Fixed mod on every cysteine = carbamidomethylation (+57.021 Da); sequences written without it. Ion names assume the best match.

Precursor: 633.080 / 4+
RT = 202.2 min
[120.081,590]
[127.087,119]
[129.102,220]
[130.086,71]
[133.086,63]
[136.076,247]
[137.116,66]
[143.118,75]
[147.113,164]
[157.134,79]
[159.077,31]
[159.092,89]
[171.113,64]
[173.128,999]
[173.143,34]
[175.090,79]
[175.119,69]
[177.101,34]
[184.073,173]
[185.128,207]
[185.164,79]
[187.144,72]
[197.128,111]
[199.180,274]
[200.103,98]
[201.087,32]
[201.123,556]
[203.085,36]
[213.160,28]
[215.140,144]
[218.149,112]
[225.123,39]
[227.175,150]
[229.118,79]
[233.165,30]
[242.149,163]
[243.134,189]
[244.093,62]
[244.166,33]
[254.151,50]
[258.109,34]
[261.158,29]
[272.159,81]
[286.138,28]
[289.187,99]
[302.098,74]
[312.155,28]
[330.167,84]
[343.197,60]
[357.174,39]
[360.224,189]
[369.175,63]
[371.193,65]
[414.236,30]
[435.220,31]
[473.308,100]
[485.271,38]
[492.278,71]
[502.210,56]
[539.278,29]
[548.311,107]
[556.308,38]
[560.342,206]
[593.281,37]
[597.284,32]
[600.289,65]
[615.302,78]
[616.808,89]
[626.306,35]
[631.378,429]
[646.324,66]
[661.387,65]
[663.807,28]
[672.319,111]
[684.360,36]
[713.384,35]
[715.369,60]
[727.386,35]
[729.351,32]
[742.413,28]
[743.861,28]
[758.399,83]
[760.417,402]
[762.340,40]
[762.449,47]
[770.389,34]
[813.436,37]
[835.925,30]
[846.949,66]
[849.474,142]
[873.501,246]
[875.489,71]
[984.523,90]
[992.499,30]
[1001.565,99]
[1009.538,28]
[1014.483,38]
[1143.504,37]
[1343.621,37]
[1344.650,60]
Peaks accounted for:
y1 +K: 147.113
y2 +A: 218.149
y3 +A: 289.187
y4 +A: 360.224
y5 +L: 473.308
y6 +S: 560.342
y7 +A: 631.378
y8 +E: 760.417
y9 +L: 873.501
y10 +Q: 1001.565
b2 +SL: 201.123
b3 +E: 330.167
b5 +GD: 502.210
b6 +L: 615.302
b12: 1343.621
b12++: 672.319
y1-H2O: 129.102
y1-NH3: 130.086
y3-NH3: 272.159
y4-NH3: 343.197
y8-H2O: 742.413
y10-NH3: 984.523
y10-H2O++: 492.278
b3-H2O: 312.155
b4-H2O: 369.175
b6-H2O: 597.284
b12-NH3++: 663.807
a2: 173.128
internal-IA-CO: 157.134
internal-AS: 159.077
internal-IA: 185.128
internal-AQ: 200.103
internal-EA: 201.087
internal-LE-CO: 215.140
internal-LE-H2O: 225.123
internal-DL: 229.118
internal-QI: 242.149
internal-LE: 243.134
internal-DQ: 244.093
internal-GDL: 286.138
internal-EGD: 302.098
internal-DQI: 357.174
internal-QLE: 371.193
internal-LKDQ: 485.271
Best match: SLEGDLEDLKDQIAQLEASLAAAK picked at isotope +1
Confidence: 0.60
Also possible: SLEGDLEDLKDQ(deam)IAQLEASLAAAK [0.20]; SLEGDLEDLKDQIAQ(deam)LEASLAAAK [0.05]
Taxon: Homo sapiens | Precursor neutral mass: 2528.291 Da (M+1 peak)

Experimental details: The origin of the sample is Homo sapiens. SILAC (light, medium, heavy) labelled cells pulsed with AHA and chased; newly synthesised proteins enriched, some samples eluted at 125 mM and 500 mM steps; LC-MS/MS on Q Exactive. Experimental condition: material: cells. Proteolysis was carried out with trypsin. For these spectra the fragmentation method was HCD.